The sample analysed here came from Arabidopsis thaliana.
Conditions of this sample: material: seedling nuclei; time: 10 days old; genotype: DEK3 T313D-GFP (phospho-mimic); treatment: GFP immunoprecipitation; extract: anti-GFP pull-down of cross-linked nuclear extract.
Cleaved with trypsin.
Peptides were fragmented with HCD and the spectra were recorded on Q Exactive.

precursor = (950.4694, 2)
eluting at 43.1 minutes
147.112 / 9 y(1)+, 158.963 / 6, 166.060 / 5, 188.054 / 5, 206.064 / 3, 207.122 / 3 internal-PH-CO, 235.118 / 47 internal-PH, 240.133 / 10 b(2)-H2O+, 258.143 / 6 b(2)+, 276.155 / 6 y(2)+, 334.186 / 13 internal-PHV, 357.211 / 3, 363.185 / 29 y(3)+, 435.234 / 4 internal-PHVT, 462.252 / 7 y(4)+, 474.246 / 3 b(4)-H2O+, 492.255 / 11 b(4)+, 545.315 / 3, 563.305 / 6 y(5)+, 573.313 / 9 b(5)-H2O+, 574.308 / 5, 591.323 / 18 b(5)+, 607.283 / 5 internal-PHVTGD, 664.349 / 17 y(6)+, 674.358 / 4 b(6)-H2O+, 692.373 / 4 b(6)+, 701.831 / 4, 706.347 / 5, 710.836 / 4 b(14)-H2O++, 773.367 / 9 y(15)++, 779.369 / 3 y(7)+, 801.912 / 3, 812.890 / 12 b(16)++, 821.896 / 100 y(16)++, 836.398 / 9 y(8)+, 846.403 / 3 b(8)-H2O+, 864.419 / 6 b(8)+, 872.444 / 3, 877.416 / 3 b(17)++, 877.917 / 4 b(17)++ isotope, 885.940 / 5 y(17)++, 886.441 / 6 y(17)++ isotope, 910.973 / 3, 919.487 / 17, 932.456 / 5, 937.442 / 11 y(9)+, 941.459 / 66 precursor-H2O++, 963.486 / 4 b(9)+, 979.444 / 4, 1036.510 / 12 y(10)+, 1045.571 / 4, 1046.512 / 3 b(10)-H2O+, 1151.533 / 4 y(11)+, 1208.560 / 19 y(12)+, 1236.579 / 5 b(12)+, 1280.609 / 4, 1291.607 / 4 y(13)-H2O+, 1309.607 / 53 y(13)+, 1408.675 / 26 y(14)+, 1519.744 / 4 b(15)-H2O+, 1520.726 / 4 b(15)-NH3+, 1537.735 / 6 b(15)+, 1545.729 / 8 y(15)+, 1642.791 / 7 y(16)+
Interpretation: EKPHVTGDVTGDTTVSEK
Confidence: 99%
Not ruled out: -
Elemental formula: C79H130N22O32 | Calculated mass: 1898.9222 Da | Precursor error: +1.1 ppm | Explained intensity: 88% | Cleavages seen: 17 of 17 | Peptide ends: one end was not made by the enzyme